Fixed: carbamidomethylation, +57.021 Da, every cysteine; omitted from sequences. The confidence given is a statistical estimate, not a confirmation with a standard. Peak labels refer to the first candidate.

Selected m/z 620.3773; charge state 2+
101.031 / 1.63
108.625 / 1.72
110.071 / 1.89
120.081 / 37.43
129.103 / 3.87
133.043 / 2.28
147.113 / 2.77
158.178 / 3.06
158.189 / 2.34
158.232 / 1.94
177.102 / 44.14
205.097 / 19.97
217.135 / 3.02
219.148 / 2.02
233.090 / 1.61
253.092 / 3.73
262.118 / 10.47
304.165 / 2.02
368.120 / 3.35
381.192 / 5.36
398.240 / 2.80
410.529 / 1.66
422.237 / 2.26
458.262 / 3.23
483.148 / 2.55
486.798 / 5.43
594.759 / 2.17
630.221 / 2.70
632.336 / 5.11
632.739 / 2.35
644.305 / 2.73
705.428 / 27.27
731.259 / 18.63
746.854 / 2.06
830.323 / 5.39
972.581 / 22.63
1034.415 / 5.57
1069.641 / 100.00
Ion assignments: 147.113 y1, 398.240 y4, 705.428 y7, 972.581 y10, 486.798 y10++, 1069.641 y11, 422.237 b5, 129.103 y1-H2O
Sequence: LGPPGLPPLPGPK [0.99]
Calculated mass: 1238.7387 Da | Precursor mass error: +1.1 ppm | Share of listed intensity explained: 45% | Taxon: Homo sapiens | Precursor neutral mass: 1238.740 Da

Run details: The sample originates from Homo sapiens. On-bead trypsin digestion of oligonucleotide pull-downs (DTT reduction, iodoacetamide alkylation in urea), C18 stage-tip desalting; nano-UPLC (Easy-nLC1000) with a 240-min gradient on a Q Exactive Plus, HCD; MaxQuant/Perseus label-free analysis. Sample conditions: strain: HEK293; material: nuclear extract; extract: biotinylated RNA oligonucleotide pull-down. The digest was prepared with trypsin. Note that fragments of known charge are reported as if singly charged.